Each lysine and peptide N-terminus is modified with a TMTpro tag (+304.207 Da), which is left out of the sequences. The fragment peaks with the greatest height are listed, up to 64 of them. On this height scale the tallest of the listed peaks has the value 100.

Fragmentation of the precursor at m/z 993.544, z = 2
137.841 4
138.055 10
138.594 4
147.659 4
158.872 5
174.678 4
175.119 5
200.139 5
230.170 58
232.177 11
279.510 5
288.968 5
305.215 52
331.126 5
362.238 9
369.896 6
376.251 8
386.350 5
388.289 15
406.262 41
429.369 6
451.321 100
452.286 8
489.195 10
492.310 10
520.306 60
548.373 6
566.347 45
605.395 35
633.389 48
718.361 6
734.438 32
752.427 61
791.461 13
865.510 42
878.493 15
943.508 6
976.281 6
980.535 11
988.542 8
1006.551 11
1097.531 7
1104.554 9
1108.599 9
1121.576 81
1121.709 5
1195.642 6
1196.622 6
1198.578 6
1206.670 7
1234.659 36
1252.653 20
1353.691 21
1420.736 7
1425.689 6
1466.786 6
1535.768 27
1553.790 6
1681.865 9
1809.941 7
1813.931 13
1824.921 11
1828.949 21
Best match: TNITGSQDIWDK [99%]
Molecular formula: C75[13C]14H142N18[15N]4O28
Bond coverage: 11 of 11
Protein: Estradiol 17-beta-dehydrogenase 2 (Hsd17b2, P51658)
Residues: 268-279
Residues whose order the peaks leave open: none
Fragment assignments:
* 451.321 = y1 +K
* 566.347 = y2 +D
* 752.427 = y3 +W
* 865.510 = y4 +I
* 980.535 = y5 +D
* 1108.599 = y6 +Q
* 1252.653 = y8 +GS
* 1353.691 = y9 +T
* 1466.786 = y10 +I
* 406.262 = b1 +T
* 520.306 = b2 +N
* 633.389 = b3 +I
* 734.438 = b4 +T
* 791.461 = b5 +G
* 878.493 = b6 +S
* 1006.551 = b7 +Q
* 1121.576 = b8 +D
* 1234.659 = b9 +I
* 1420.736 = b10 +W
* 1535.768 = b11 +D
* 988.542 = b7-H2O
* 1104.554 = b8-NH3
* 492.310 = a2
* 605.395 = a3
* 1206.670 = a9
* 331.126 = int(SQD)
* 305.215 = tag ion

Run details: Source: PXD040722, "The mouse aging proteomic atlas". Organism: Mus musculus. The sample: strain: C57BL/6J; genotype: wild type; mixed in run: ages 6, 15, 24 and 30 months. The digesting enzyme was trypsin. Run on Orbitrap Fusion Lumos.